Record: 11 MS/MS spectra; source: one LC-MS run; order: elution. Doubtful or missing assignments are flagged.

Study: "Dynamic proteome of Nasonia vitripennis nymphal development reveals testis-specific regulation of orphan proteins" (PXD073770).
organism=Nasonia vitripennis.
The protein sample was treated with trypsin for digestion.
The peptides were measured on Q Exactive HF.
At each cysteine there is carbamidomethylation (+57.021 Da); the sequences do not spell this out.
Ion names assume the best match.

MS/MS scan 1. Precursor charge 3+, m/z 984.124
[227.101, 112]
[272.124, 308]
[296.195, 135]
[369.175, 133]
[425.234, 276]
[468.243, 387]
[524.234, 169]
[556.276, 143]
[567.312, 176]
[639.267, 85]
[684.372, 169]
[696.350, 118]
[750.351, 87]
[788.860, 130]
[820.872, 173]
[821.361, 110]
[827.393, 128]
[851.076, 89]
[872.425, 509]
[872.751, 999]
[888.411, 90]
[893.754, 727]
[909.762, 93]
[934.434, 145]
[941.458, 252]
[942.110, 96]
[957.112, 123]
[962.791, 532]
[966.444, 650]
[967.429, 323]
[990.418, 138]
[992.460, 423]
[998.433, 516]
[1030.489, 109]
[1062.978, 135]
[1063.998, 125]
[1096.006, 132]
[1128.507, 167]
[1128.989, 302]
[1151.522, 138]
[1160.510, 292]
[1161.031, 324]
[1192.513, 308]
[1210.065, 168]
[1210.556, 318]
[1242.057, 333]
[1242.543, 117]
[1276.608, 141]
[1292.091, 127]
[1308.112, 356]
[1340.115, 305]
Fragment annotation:
y4 524.234
y5 +D 639.267
y8 +PQK 992.460
y13 2+ 820.872
y16 2+ +PEE 998.433
y19 2+ +EMK 1192.513
y20 2+ +V 1242.057
y22 2+ +PV 1340.115
b3 +AAE 272.124
b4 +P 369.175
b5 +V 468.243
b6 +V 567.312
b7 +E 696.350
b8 +M 827.393
y20-CH4SO 2+ 1210.065
y22-CH4SO 2+ 1308.112
precursor-CH4SO 3+ 962.791
internal PVV 296.195
internal EPVV 425.234
internal PVVEM 556.276
internal PVVEMK 684.372
y20-CH4SO 2+ isotope 1210.556
First choice: AAEPVVEMKPEEPKM[Dioxidation]EMPQKDEM[Oxidation]TK
Reliability: very low
Other possibilities: AAEPVVEMKPEEPKMEM[Dioxidation]PQKDEM[Oxidation]TK - very low
These differ only in where the modification sits.

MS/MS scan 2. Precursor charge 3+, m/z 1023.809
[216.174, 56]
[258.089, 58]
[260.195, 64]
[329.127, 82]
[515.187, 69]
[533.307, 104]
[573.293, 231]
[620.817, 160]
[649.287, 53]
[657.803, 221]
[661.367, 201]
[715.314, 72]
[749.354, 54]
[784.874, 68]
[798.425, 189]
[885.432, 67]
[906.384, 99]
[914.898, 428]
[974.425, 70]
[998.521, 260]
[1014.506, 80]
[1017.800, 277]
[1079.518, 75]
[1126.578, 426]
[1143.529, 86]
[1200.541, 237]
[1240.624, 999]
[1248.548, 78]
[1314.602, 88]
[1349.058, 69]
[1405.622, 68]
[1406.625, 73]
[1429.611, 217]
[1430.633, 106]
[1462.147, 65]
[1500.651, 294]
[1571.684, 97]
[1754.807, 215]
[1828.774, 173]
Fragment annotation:
y2 +IK 260.195
y4 +CL 533.307
y5 +Q 661.367
y6 +H 798.425
y9 +GCQ 1143.529
y10 +G 1200.541
y11 +N 1314.602
y11 2+ 657.803
y12 +D 1429.611
y12 2+ 715.314
y13 +A 1500.651
y14 +A 1571.684
y16 +PC 1828.774
y16 2+ 914.898
y22 2+ 1248.548
b5 573.293
b8 +PQS 885.432
b9 +I 998.521
b10 +Q 1126.578
b11 +N 1240.624
b11 2+ 620.817
b13 2+ +PC 749.354
b14 2+ +A 784.874
b16 +AD 1754.807
y11-NH3 2+ 649.287
y16-NH3 2+ 906.384
precursor-NH3 3+ 1017.800
internal PC 258.089
internal PCA 329.127
internal PCAAD 515.187
First choice: SVETRPQSIQNPCAADNGGCQHQCLIK with an M+1 precursor
Reliability: very high

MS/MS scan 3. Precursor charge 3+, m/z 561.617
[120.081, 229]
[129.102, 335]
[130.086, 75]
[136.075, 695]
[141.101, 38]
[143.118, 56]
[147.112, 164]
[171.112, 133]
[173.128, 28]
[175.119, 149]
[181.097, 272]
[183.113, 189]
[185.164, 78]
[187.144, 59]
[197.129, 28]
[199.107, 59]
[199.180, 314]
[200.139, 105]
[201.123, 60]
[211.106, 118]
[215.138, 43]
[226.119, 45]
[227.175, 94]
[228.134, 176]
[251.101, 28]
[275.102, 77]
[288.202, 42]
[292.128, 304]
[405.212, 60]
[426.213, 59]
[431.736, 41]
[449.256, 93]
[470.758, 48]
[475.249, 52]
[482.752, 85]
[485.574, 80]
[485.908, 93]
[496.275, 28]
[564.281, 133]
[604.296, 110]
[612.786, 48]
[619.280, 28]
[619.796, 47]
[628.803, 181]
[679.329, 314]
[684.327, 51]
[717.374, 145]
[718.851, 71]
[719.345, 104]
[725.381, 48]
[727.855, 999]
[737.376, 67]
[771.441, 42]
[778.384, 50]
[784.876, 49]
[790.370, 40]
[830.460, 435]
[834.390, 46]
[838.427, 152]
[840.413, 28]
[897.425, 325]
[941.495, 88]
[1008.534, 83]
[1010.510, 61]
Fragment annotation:
y1 +R 175.119
y7 2+ 426.213
y8 2+ +I 482.752
y9 2+ +Y 564.281
y10 2+ +E 628.803
y11 2+ +T 679.329
y12 2+ +P 727.855
y12 3+ 485.574
y13 2+ +N 784.876
b2 +LN 228.134
y7-NH3 834.390
y10-H2O 2+ 619.796
y12-H2O 2+ 718.851
y12-NH3 2+ 719.345
b2-NH3 211.106
a2 200.139
internal PTEYI 604.296
Y immonium 136.075
y12 3+ isotope 485.908
First choice: LNPTEYITSTACRR with an M+1 precursor
Reliability: very high

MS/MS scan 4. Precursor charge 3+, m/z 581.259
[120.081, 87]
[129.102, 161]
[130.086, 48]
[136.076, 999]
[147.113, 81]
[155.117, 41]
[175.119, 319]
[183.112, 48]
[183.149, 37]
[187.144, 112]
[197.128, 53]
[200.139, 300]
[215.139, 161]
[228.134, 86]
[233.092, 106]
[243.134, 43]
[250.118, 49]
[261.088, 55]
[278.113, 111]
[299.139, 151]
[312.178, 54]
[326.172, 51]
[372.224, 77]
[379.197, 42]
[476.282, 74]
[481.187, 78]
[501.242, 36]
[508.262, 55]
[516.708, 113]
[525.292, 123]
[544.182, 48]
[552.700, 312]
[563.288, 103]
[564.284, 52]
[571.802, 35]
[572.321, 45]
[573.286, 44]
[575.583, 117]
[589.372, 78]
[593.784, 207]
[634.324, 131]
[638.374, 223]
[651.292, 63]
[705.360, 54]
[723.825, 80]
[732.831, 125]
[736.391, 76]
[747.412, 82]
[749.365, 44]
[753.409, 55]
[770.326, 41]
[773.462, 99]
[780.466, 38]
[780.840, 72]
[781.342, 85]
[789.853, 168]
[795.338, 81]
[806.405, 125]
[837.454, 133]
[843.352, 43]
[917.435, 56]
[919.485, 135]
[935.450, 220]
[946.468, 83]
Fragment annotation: -
First choice: no confident match

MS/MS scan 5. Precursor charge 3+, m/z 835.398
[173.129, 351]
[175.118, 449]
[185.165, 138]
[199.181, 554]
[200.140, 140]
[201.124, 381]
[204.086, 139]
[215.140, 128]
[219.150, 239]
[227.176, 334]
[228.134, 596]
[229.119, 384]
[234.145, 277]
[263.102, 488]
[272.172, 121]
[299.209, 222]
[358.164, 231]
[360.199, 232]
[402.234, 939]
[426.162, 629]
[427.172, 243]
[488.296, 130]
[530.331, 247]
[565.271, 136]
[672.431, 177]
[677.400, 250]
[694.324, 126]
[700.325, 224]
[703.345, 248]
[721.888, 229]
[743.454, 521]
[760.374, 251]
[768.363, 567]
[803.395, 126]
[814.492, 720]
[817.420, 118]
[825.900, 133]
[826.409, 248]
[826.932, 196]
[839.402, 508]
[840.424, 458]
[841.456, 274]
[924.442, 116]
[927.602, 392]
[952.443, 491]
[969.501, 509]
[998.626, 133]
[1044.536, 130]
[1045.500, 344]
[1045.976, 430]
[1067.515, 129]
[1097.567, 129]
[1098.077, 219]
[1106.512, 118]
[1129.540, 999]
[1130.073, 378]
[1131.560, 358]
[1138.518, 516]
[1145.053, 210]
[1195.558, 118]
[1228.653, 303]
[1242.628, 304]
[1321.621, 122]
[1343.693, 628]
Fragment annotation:
y1 +R 175.118
y5 700.325
y16 2+ 952.443
y17 2+ +W 1045.500
y19 2+ +GE 1138.518
b2 +LL 227.176
a2 199.181
First choice: LLGEWGCGPLVKDDYVHEVCR with an M+2 precursor
Reliability: moderate
Other possibilities: GGFGGGYGAGFGGGFGAPRGNRGGFNR - very low
The evidence is split between these peptides.

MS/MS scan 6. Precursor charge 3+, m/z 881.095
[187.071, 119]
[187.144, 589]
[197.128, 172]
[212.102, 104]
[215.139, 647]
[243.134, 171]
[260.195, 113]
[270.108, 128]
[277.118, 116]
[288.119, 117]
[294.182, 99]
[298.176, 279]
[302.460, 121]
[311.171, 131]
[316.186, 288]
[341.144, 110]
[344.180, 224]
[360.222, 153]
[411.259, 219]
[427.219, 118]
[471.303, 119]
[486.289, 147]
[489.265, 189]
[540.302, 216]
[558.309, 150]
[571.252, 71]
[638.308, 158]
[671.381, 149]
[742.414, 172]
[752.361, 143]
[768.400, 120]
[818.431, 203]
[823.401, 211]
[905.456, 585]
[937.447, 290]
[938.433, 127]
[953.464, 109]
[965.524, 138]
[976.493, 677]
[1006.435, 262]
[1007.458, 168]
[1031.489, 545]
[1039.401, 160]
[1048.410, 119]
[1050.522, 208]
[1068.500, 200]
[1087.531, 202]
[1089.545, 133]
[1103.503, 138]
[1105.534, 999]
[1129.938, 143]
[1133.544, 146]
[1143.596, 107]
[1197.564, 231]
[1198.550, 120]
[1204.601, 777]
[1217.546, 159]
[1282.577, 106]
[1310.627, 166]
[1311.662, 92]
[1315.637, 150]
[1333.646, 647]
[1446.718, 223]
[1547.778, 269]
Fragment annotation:
y2 +FK 294.182
y6 638.308
y7 +N 752.361
y8 +A 823.401
y9 +N 937.447
y10 +L 1050.522
y11 +M[Oxidation] 1197.564
y12 +L 1310.627
b2 +DA 187.071
b3 +T 288.119
b9 1006.435
b10 +P 1103.503
b11 +N 1217.546
b3-H2O 270.108
b4-H2O 341.144
First choice: DATAFEKENPNILM[Oxidation]LNANGTGEFK with an M+1 precursor
Reliability: very high

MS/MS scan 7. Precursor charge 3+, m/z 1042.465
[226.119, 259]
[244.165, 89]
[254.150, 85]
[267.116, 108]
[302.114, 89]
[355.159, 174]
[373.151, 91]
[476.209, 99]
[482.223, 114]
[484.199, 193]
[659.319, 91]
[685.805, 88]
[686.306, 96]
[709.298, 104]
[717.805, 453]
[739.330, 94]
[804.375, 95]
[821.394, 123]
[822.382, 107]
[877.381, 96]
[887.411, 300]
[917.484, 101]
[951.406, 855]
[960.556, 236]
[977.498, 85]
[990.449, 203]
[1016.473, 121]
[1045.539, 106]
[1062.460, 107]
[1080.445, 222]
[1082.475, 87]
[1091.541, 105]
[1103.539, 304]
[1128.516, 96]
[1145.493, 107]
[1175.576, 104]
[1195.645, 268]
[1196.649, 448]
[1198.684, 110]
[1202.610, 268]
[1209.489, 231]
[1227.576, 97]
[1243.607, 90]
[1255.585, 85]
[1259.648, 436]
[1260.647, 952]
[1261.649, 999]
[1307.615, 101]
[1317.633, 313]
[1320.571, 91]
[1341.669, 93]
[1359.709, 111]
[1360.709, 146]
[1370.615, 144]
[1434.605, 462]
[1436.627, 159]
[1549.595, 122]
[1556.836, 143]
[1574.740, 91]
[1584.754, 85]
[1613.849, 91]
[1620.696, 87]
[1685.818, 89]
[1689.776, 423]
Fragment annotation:
y4 482.223
y6 +EQ 739.330
y8 +PD 951.406
y8 2+ 476.209
y9 +E 1080.445
y10 +E 1209.489
y12 +PQ 1434.605
y12 2+ 717.805
b7 877.381
b8 +I 990.449
b9 +I 1103.539
b10 +V 1202.610
b11 +D 1317.633
b11 2+ 659.319
b13 +WA 1574.740
b14 +D 1689.776
y8-CH4SO 887.411
y10-CH4SO 1145.493
y12-CH4SO 1370.615
y12-CH4SO 2+ 685.805
y12-NH3 2+ 709.298
b24-H2O 2+ 1436.627
internal PQE 355.159
internal DWA 373.151
y12-CH4SO 2+ isotope 686.306
First choice: MKVWGCDIIVDWADPQEEPDEQTM[Oxidation]SK with an M+2 precursor
Reliability: very high

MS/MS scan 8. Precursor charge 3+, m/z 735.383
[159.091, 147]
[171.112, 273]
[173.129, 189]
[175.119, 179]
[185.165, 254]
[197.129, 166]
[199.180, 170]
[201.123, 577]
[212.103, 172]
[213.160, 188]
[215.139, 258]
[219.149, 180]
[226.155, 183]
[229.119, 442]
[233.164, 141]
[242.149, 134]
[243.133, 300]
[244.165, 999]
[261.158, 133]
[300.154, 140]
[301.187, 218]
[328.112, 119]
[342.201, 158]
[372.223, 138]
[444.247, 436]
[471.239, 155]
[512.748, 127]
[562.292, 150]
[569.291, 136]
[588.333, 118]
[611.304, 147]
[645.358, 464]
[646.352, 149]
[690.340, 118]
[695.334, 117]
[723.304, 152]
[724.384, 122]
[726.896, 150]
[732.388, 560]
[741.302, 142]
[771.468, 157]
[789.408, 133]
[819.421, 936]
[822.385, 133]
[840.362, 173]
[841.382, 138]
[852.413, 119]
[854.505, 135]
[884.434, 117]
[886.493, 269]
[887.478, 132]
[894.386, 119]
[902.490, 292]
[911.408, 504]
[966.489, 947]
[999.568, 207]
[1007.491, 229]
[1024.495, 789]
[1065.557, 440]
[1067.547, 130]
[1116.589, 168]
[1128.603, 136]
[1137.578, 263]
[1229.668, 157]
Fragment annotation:
y2 +PK 244.165
y6 588.333
y7 +G 645.358
y8 +S 732.388
y9 +S 819.421
y10 +F 966.489
y11 +V 1065.557
b2 +AV 171.112
b3 +E 300.154
b7 741.302
b9 +VA 911.408
b10 +L 1024.495
b11 +I 1137.578
y2-H2O 226.155
y5-H2O 2+ 242.149
b9-NH3 894.386
internal IV-CO 185.165
internal VE-CO 201.123
internal NP 212.103
internal IV 213.160
internal VE 229.119
internal PDD 328.112
internal PDDVAL 611.304
First choice: AVENPDDVALIVFSSGSSGLPK with an M+2 precursor
Reliability: very high

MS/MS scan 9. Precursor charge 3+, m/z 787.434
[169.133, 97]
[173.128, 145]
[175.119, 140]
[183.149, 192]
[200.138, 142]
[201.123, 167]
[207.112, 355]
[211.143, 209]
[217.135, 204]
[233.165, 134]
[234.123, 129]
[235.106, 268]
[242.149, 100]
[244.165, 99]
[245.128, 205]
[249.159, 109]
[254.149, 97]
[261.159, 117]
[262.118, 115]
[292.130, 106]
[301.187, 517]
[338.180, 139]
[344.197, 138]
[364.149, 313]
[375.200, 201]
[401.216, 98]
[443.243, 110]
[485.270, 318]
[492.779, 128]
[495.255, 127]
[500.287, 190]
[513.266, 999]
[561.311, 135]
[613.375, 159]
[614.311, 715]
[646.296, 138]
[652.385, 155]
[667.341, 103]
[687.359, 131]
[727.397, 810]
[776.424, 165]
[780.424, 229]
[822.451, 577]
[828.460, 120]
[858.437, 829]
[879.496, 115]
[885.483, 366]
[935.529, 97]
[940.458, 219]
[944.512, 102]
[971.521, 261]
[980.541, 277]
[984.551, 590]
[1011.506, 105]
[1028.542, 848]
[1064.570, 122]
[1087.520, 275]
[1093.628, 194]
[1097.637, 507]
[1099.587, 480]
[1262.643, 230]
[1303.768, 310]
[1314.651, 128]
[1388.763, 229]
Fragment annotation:
y2 +PK 244.165
y3 +G 301.187
y5 +PD 513.266
y6 +T 614.311
y7 +I 727.397
y8 +M 858.437
y9 +L 971.521
y10 +G 1028.542
y11 +A 1099.587
y12 +Y 1262.643
b4 485.270
b7 +PFV 828.460
b8 +G 885.483
b8 2+ 443.243
b9 +V 984.551
b9 2+ 492.779
b10 +L 1097.637
b13 +YAG 1388.763
y5-H2O 495.255
internal IP-CO 183.149
internal YA-CO 207.112
internal IP 211.143
internal PF-CO 217.135
internal YA 235.106
internal AGL 242.149
internal PF 245.128
internal YAG 292.130
internal PFV 344.197
internal PFVG 401.216
internal PFVGV 500.287
internal PFVGVL 613.375
First choice: KENIPFVGVLYAGLMITPDGPK with an M+1 precursor
Reliability: very high

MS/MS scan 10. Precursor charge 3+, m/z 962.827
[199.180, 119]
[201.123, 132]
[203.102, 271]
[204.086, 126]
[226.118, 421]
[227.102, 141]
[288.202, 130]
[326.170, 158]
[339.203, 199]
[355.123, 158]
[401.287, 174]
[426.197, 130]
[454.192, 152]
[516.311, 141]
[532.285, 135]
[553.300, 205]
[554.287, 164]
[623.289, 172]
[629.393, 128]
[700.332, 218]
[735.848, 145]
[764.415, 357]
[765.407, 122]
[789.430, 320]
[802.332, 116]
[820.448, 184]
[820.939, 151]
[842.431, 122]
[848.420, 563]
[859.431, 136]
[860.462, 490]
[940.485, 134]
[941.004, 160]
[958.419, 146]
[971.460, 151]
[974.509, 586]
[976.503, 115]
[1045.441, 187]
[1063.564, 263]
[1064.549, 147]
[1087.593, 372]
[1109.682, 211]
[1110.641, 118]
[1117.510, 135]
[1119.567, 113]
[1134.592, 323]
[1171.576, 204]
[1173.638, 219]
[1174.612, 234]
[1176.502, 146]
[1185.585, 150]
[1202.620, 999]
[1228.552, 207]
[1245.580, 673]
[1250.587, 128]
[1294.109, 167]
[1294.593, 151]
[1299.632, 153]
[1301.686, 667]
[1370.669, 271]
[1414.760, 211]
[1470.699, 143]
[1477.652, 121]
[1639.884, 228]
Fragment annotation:
y2 +LR 288.202
y3 +L 401.287
y4 +D 516.311
y5 +L 629.393
y6 +C 789.430
y7 +A 860.462
y8 +N 974.509
y9 +L 1087.593
y10 +D 1202.620
y11 +V 1301.686
y12 +L 1414.760
y15 +PGA 1639.884
y15 2+ 820.448
b8 859.431
b11 +SGN 1117.510
b12 +Q 1245.580
b15 +PGA 1470.699
y10-NH3 1185.585
b12-NH3 1228.552
a2 199.180
internal QP 226.118
internal PGAL 339.203
internal PGALVD 553.300
First choice: LLGEVAM[Oxidation]ESGNQPGALVDLNACLDLLR with an M+2 precursor
Reliability: very high

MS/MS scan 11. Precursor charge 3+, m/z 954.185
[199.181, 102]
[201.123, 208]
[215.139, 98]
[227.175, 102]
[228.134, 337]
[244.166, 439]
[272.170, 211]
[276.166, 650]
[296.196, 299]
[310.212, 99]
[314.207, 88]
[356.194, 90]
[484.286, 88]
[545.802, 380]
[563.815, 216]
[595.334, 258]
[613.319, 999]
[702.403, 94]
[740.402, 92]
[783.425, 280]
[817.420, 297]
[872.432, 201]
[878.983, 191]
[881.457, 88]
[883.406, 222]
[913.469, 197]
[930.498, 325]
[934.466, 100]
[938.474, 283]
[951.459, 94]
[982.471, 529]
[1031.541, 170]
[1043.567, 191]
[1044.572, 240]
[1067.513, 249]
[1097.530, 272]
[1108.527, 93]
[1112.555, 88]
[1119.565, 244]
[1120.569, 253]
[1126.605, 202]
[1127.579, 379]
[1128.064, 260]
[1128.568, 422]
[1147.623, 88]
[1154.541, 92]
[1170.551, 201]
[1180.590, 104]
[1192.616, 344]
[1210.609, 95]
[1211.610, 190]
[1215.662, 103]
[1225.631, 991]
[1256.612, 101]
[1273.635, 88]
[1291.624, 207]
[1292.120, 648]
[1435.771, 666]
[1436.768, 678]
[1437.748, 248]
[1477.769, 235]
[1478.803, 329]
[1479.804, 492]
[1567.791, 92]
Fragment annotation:
y2 +PK 244.166
y10 1128.568
y11 +P 1225.631
y11 2+ 613.319
y13 +PL 1435.771
b2 +VQ 228.134
b3 +Q 356.194
b7 817.420
b8 +L 930.498
b8-NH3 913.469
y13 isotope 1436.768
First choice: VQQLYNALITFMPLPPDTEITEVPK with an M+3 precursor
Reliability: high